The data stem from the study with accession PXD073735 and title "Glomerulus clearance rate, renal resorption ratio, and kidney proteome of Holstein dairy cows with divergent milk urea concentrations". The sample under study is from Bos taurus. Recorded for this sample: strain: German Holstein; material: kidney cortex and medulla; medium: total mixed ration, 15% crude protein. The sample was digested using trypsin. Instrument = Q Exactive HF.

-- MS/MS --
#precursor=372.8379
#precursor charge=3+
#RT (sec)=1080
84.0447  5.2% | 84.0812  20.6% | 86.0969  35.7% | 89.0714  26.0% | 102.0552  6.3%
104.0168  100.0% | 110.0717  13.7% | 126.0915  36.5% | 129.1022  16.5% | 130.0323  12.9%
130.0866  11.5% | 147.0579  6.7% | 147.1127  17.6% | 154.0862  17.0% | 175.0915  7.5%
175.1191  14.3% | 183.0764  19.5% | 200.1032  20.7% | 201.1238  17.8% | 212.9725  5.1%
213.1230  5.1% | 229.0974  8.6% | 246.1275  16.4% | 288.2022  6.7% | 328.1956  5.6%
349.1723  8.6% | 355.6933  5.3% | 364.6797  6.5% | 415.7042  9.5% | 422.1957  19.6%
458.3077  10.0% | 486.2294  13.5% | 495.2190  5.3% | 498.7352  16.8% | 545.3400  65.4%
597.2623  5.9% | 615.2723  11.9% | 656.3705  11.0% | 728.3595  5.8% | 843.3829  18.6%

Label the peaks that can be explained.
imm. E-H2O (84.0447); imm. K-NH3 (84.0812); imm. L/I (86.0969); imm. E (102.0552); imm. H (110.0717); y1-H2O (129.1022); y1-NH3 (130.0866); a1 (147.0579); y1 (147.1127); y3²⁺ (175.0915); a2 (246.1275); y3 (349.1723); y6²⁺ (364.6797); y7²⁺ (422.1957); y4 (486.2294); int DLEH (495.2190); y5-H2O (597.2623); y5 (615.2723); y6 (728.3595); y7 (843.3829)

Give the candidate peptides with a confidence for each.
C(pam)VDLEHSDK (near certain, 99%)

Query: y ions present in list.
y1, y3, y4, y5, y6 and y7.

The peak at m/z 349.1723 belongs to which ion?
m/z: 349.1723 | Ion: y3 | Description: the last 3 residues (SDK), charge 1+